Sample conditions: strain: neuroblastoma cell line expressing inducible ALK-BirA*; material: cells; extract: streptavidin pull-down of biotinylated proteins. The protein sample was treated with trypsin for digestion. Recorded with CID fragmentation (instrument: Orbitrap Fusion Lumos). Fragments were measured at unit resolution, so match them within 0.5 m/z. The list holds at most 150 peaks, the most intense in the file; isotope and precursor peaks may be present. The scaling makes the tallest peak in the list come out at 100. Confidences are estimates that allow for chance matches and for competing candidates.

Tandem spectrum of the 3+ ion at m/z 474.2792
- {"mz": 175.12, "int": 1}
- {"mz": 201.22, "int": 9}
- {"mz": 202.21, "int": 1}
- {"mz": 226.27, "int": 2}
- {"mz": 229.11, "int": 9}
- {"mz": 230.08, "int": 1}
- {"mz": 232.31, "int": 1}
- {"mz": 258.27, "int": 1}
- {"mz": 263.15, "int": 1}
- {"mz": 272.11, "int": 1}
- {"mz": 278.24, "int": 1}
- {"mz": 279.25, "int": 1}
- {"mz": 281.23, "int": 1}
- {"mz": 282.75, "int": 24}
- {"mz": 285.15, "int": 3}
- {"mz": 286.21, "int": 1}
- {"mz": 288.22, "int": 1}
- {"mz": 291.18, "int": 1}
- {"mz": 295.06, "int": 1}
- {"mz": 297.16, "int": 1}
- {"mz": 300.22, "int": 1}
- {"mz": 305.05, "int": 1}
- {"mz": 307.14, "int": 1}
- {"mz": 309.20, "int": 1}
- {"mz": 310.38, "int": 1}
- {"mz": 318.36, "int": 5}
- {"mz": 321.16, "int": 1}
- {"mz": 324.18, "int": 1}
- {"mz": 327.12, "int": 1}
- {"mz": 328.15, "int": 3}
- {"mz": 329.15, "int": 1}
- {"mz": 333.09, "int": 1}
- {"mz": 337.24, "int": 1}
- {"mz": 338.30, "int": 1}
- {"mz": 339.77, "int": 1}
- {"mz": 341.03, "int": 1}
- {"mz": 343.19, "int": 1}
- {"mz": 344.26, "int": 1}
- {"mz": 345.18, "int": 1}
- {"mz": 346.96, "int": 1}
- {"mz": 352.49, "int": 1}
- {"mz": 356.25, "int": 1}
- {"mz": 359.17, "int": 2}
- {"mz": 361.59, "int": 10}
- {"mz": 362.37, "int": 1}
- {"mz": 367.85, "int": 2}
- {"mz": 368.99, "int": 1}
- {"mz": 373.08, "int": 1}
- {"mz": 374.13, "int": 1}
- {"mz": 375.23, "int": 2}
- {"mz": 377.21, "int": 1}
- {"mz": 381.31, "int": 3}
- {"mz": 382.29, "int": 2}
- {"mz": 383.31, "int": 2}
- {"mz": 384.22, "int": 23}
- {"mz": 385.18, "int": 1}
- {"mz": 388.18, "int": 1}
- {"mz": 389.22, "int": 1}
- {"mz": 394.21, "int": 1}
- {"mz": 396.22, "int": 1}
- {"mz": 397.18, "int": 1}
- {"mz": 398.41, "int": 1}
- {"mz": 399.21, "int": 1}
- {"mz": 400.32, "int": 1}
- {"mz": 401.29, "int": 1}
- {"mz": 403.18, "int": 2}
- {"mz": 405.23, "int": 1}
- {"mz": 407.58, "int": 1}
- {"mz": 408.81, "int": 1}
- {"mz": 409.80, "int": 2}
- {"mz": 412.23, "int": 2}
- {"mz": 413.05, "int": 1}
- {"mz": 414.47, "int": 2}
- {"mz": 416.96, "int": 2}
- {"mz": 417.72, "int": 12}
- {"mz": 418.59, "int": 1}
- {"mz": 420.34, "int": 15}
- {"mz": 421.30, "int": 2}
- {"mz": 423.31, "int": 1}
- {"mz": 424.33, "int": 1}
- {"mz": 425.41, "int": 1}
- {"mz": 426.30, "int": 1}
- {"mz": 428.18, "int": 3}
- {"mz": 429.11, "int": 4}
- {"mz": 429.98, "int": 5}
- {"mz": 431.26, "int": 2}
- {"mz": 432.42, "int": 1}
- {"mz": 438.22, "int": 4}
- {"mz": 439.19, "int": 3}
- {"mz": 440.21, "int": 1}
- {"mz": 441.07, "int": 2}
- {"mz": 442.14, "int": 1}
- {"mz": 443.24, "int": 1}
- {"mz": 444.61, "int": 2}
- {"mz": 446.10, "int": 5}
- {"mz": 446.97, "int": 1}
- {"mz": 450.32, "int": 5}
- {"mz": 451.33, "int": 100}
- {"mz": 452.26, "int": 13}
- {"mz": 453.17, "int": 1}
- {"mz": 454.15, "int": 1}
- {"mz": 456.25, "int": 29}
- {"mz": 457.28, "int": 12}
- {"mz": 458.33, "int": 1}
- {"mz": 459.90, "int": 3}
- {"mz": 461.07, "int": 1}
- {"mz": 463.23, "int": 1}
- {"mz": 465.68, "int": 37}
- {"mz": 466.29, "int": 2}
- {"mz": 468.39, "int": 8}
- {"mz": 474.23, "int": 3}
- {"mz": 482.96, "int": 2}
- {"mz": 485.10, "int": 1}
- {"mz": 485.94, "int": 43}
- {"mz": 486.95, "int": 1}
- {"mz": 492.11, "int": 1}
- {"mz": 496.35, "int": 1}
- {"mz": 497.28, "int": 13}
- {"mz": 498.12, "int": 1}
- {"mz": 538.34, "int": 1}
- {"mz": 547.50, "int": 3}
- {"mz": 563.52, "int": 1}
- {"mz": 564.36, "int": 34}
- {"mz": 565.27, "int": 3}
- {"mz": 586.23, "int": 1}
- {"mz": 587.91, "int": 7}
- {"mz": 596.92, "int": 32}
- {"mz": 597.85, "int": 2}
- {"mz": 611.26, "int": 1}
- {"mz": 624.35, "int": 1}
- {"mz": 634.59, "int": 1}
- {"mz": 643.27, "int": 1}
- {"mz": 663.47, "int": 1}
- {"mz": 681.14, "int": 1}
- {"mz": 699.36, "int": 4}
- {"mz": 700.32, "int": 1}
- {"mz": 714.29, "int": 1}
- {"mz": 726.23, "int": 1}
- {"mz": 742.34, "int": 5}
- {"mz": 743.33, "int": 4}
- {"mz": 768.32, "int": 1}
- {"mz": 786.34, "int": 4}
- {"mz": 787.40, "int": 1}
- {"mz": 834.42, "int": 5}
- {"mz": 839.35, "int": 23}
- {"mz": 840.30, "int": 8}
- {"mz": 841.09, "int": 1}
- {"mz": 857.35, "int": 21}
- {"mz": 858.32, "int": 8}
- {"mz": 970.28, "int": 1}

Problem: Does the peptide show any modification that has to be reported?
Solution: Yes, report a TMTpro tag on K10.

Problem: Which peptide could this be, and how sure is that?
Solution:
  DIVEELSALK[+304.2071] - 99%

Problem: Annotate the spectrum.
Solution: 451.33: y1; 485.94: b9++; 564.36: y2; 596.92: y8++; 282.75: y2++; 839.35: b8-H2O; 857.35: b8; 420.34: b8-H2O++; 452.26: y1 isotope; 361.59: y4++; 229.11: b2; 201.22: a2; 858.32: b8 isotope; 468.39: p-H2O+++; 840.30: b8-H2O isotope; 587.91: y8-H2O++; 318.36: y3++; 699.36: b6; 786.34: b7; 565.27: y2 isotope; 328.15: b3; 787.40: b7 isotope; 700.32: b6 isotope

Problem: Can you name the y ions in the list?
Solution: y1, y2, y3, y4 and y8.

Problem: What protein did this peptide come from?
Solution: Proliferation marker protein Ki-67 (MKI67, P46013), residues 2129 to 2138.